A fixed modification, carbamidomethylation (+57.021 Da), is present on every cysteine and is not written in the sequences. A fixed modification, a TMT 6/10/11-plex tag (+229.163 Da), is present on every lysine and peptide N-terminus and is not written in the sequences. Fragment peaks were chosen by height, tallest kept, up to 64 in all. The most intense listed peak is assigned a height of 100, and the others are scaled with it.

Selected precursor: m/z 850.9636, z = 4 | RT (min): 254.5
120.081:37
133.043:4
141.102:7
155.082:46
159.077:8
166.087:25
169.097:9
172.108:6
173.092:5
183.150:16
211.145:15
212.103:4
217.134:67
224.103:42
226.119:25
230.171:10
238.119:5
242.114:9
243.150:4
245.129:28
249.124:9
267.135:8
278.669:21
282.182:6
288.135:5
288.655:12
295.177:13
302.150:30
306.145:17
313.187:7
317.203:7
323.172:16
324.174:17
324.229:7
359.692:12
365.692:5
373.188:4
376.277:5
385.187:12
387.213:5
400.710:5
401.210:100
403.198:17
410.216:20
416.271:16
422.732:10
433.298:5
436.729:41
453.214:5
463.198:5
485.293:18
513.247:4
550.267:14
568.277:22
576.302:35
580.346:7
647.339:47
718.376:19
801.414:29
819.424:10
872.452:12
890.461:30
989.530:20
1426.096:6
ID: SVCAATAVPGSVPLLANAPALTGPGFALPFGTF
Match confidence: 90%
Elemental formula: C155[13C]4H247N36[15N]O43S; Precursor error: +4.4 ppm; Share of listed intensity explained: 46%; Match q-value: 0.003; Species: Emiliania huxleyi; Neutral mass: 3399.825 Da; Residues whose order the peaks leave open: P9-L28, P29-G31
Peaks accounted for: immonium F = 120.081; immonium C(cam) = 133.043; y1 = 166.087; internal GPG = 212.103; internal PGS-H2O = 224.103; intact tag = 230.171; internal PGS = 242.114; y2-H2O = 249.124; y2 = 267.135; internal PAL = 282.182; internal PGF = 302.150; y3-H2O = 306.145; b1 = 317.203; internal PLL = 324.229; internal PGFA = 373.188; internal PFGT = 403.198; b2 = 416.271; y4-H2O = 453.214; y5-H2O = 550.267; y5 = 568.277; b3 = 576.302; internal PLLANA = 580.346; b4 = 647.339; b5 = 718.376; b6-H2O = 801.414; b6 = 819.424; b7-H2O = 872.452; b7 = 890.461; b8 = 989.530

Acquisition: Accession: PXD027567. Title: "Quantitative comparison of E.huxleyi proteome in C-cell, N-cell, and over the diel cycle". Sample: Emiliania huxleyi. Digest: trypsin. Run on Q Exactive HF, fragmented with HCD.